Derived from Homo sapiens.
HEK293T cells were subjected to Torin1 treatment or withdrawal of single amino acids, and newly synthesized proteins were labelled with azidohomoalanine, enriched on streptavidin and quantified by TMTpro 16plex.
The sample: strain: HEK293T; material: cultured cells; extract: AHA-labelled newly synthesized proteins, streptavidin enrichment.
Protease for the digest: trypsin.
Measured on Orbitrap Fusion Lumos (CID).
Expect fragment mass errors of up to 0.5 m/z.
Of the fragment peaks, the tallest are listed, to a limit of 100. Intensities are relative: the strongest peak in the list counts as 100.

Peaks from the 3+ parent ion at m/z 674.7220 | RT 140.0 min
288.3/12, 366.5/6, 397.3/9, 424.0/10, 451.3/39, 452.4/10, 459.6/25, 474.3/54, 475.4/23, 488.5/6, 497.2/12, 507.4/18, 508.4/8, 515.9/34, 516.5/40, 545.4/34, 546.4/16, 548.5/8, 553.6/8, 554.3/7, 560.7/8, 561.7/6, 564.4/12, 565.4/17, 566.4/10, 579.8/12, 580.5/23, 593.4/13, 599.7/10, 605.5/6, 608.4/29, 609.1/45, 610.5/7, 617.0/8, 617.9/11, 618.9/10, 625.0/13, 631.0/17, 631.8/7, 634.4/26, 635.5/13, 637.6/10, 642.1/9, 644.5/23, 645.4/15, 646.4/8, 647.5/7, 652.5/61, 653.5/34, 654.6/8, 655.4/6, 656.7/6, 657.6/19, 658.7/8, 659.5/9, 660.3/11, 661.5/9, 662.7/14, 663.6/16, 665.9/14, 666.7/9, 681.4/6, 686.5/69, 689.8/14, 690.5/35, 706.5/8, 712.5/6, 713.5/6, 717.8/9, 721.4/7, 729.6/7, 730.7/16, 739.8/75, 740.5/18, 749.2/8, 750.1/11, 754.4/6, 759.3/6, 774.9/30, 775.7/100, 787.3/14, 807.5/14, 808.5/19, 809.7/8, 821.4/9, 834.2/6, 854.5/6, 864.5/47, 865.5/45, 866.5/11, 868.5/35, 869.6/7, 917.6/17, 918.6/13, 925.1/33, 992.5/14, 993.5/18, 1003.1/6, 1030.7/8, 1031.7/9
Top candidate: [+304.2071]-FLSPPALQGYVAWLR [99%]
Modified residues: a TMTpro tag on the N-terminus; Error: +0.9 ppm; Intensity explained: 35%; Cleavages seen: 11 of 14; Taxon: Homo sapiens; Residues whose order the peaks leave open: F1-L2, P5-A6, L14-R15
Explained peaks:
288.3	y2+
474.3	y3+
545.4	y4+
644.5	y5+
807.5	y6+
864.5	y7+
992.5	y8+
553.6	y9++
637.6	y11++
729.6	y13++
565.4	b2+
652.5	b3+
917.6	b6+
1030.7	b7+
515.9	b7++
608.4	b9++
739.8	b11++
868.5	b13++
634.4	b3-H2O+
475.4	y3+ isotope
546.4	y4+ isotope
635.5	b3-H2O+ isotope
653.5	b3+ isotope